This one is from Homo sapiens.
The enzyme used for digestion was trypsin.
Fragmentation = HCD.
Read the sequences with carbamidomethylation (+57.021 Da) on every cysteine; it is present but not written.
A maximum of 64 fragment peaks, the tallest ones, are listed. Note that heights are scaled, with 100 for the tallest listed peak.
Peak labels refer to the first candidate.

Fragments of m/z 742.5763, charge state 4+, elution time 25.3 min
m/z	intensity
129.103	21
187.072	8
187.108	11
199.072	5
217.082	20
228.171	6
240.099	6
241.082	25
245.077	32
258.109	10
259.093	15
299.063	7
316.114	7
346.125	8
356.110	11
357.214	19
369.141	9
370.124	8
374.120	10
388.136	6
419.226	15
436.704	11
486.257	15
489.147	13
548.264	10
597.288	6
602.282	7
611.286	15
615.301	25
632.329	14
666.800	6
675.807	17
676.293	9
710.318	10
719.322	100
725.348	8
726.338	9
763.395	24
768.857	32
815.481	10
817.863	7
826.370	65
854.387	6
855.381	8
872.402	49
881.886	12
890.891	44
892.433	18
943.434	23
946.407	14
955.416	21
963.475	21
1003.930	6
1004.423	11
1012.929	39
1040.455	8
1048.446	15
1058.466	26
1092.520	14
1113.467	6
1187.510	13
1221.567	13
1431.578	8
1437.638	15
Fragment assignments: y4 419.23, y5 +E 548.26, y7 +SK 763.40, y8 +E 892.43, y9 +A 963.48, y10 +E 1092.52, y11 +E 1221.57, y11 2+ 611.29, y12 2+ +E 675.81, y13 +S 1437.64, y13 2+ 719.32, y14 2+ +V 768.86, y15 2+ +D 826.37, y16 2+ +E 890.89, y17 2+ +E 955.42, y18 2+ +D 1012.93, y19 2+ +A 1048.45, b2 +KV 228.17, b3 +E 357.21, b4 +E 486.26, b5 +E 615.30, b7 +QE 872.40, b7 2+ 436.70, b8 +A 943.43, b9 +D 1058.47, b10 +E 1187.51, b12 +ED 1431.58, y1-H2O 129.10, y11-H2O 2+ 602.28, y12-H2O 2+ 666.80, y13-H2O 2+ 710.32, y15-NH3 2+ 817.86, y16-H2O 2+ 881.89, y17-H2O 2+ 946.41, y18-H2O 2+ 1003.93, y18-NH3 2+ 1004.42, b5-H2O 597.29, b6-H2O 725.35, b6-NH3 726.34, b7-H2O 854.39, b7-NH3 855.38, b9-H2O 1040.46, internal AD 187.07, internal VS 187.11, internal SE-H2O 199.07, internal SE 217.08, internal EQ-H2O 240.10, internal EE-H2O 241.08, internal DE 245.08, internal EQ 258.11, internal EE 259.09, internal EAD 316.11, internal SEE 346.13, internal DEE-H2O 356.11, internal EEE-H2O 370.12, internal DEE 374.12, internal EEE 388.14, internal DEED 489.15
Top candidate: KVEEEQEADEEDVSEEEAESKEGTNK, 0.99
Calculated mass: 2966.2636 Da
Matched intensity: 95%
Bonds covered: 19 of 25
Species: Homo sapiens
Precursor neutral mass: 2966.276 Da
Residues the ladder does not order: K1-V2, Q6-E7, S20-K21, G23-K26